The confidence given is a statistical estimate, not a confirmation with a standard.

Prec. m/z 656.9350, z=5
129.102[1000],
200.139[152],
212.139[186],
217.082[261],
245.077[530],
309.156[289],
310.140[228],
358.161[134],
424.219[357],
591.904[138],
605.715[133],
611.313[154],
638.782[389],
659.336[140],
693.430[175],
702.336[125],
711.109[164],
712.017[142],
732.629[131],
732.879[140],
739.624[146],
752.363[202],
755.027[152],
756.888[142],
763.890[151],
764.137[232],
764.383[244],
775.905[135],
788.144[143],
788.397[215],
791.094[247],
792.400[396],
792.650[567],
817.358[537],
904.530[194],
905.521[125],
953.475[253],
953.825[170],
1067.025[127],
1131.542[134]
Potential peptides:
- DEIKSEDTKDDVKNLSSVEEPKKEIPPNP (90%)
Precursor error: +0.9 ppm
Explained intensity: 39%
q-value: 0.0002
Annotated peaks:
424.219  y4
775.905  y14^2
245.077  b2
358.161  b3
702.336  b6
817.358  b7
638.782  b11^2
752.363  b13^2
1131.542  b20^2
309.156  y3-18
310.140  y3-17
904.530  y8-18
217.082  a2
693.430  PKKEIP internal

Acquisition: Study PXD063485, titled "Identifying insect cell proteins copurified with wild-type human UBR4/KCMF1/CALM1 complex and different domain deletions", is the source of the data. The sample material stems from Trichoplusia ni. The sample: strain: High Five cells; material: purified recombinant human UBR4/KCMF1/CALM1 complex with copurified insect proteins; extract: HisTrap affinity and size-exclusion purification. Proteolysis: Asp-N. Spectra were recorded on Orbitrap Exploris 480 using HCD fragmentation.